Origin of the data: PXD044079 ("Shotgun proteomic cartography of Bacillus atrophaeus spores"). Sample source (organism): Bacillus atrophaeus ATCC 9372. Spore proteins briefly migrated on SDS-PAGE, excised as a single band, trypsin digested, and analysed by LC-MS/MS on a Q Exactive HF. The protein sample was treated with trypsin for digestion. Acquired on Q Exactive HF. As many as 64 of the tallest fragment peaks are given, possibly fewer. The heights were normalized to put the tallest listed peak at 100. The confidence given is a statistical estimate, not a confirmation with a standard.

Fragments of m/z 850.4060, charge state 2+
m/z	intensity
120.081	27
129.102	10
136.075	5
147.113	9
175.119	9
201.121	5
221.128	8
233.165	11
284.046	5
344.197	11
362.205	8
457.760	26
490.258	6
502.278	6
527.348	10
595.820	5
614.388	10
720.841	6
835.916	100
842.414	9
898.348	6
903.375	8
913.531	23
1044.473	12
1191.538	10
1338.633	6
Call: LFTFFSDHVEQMAK - 90%
Error: -6.0 ppm
Backbone bonds with an ion: 5 of 13
Protein match: Component of the piezosome (Stressosome) (BATR1942_04320, A0ABM5LVA5)
Organism: Bacillus atrophaeus
Explained peaks:
120.081	imm. F
129.102	y_1-H2O+
147.113	y_1+
201.121	y_2-NH3+
233.165	a_2+
344.197	b_3-H2O+
362.205	b_3+
842.414	y_7+
1044.473	y_9+
1191.538	y_10+